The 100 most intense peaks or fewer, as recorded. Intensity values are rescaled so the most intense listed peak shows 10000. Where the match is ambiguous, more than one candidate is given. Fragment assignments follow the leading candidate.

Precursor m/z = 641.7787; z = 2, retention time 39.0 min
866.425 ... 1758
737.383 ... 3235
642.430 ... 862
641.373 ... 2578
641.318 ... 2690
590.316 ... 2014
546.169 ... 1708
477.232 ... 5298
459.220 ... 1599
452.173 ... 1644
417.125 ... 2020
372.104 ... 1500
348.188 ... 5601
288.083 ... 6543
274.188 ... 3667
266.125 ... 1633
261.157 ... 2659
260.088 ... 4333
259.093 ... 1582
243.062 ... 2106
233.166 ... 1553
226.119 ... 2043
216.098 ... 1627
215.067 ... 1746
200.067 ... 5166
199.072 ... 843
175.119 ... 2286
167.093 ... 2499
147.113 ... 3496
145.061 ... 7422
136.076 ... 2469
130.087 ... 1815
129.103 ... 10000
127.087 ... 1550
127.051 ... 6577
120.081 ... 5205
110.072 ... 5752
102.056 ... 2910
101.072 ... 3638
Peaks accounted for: 102.056 (immonium E), 120.081 (immonium F), 129.103 (y1-H2O), 130.087 (y1-NH3), 145.061 (a1), 147.113 (y1), 259.093 (int(EE)), 260.088 (a2), 261.157 (y2), 288.083 (b2), 348.188 (y3), 417.125 (b3), 459.220 (y4-H2O), 477.232 (y4), 546.169 (b4), 590.316 (y5), 737.383 (y6), 866.425 (y7)
Likeliest peptide: [+57.0215]-DDEEFIESNK, fair
Observed mass: 1281.543 Da

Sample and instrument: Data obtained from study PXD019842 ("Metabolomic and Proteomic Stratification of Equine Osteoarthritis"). Taxonomy: Equus caballus. Synovial fluid from horses with varying osteoarthritis severity was analysed by label-free proteomics, both native and after ProteoMiner depletion. The study aims to find protein markers that stratify osteoarthritis severity. The sample: material: synovial fluid; extract: ProteoMiner depleted. For digestion, trypsin was used. Data were collected on Q Exactive.